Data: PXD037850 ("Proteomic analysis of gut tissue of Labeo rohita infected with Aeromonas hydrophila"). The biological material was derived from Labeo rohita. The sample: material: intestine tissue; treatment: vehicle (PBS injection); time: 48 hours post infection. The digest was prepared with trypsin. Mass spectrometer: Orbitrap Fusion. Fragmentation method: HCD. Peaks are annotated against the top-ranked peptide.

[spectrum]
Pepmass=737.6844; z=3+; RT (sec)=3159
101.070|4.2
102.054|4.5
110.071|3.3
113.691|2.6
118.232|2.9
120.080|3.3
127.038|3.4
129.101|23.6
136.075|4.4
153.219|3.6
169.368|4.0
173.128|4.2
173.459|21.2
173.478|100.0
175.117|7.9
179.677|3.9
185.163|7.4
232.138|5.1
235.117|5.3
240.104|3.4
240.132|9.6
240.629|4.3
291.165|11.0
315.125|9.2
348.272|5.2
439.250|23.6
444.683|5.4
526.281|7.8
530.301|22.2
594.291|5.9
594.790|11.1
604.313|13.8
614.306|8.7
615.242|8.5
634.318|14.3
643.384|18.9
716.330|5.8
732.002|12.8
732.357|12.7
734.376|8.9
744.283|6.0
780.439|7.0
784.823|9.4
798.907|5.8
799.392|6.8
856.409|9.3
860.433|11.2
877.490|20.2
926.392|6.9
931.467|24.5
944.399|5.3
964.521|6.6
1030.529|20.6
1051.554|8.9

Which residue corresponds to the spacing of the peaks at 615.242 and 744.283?
A gap of 129.041 fits glutamate (E), residue mass 129.043.

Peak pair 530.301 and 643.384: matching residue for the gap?
The separation is 113.083, consistent with leucine or isoleucine (L/I) at residue mass 113.084.

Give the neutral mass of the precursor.
2210.031 Da = 3 × (m/z − 1.00728).

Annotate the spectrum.
imm Q = 101.07, imm E = 102.05, imm H = 110.07, y(1) = 175.12, y(2) = 232.14, y(8)++ = 439.25, y(10)++ = 526.28, y(5) = 530.30, b(5) = 615.24, y(12)++ = 634.32, y(6) = 643.38, prec-NH3+++ = 732.00, y(14)++ = 734.38, b(6) = 744.28, y(7) = 780.44, b(14)++ = 784.82, y(16)++ = 856.41, y(8) = 877.49, b(8)-H2O = 926.39, b(8) = 944.40, y(9) = 964.52, y(10) = 1051.55

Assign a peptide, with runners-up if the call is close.
(-17.03)-QMEKDETVSESSPHIANIGR, 99%
Looks chimeric with: STGSIVAQQPFGGAR/2 at m/z 738.38, with y(6) = 604.31, y(8) = 860.43, y(9) = 931.47, y(10) = 1030.53